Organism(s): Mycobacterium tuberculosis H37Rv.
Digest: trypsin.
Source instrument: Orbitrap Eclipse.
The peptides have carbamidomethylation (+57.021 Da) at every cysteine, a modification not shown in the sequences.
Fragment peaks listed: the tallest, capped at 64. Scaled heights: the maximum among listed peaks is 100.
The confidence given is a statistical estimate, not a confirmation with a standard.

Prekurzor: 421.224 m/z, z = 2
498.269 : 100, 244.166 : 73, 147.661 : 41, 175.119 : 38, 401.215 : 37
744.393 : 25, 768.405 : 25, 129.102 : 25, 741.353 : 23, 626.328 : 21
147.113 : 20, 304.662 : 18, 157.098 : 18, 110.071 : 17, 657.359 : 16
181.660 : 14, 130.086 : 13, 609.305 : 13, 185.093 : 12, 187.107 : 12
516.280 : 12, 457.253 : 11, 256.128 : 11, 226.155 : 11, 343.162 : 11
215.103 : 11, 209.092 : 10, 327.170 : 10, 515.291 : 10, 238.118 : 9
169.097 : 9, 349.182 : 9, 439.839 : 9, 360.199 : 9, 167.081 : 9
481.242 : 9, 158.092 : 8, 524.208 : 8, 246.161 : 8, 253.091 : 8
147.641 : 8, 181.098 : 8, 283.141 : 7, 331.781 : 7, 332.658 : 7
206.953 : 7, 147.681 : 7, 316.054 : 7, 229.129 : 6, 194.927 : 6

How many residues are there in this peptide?
9 residues.

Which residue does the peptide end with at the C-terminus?
It is lysine (K).

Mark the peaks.
147.113 y1 +K, 244.166 y2 +P, 515.291 y5 +AAE, 657.359 y7 +AA, 744.393 y8 +S, 185.093 b2 +PS, 256.128 b3 +A, 327.170 b4 +A, 129.102 y1-H2O, 130.086 y1-NH3, 226.155 y2-H2O, 167.081 b2-H2O, 238.118 b3-H2O, 157.098 a2, 343.162 int AAAE

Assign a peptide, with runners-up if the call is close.
PSAAAAEPK [confident]

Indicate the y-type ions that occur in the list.
y1, y2, y5, y7 and y8.

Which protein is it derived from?
DNA polymerase III subunit gamma/tau (dnaX, P9WNT9), residues 396 to 404.

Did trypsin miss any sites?
No, none.

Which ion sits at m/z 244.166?
mz=244.166; ion=y2; description=the last 2 residues (PK), charge 1+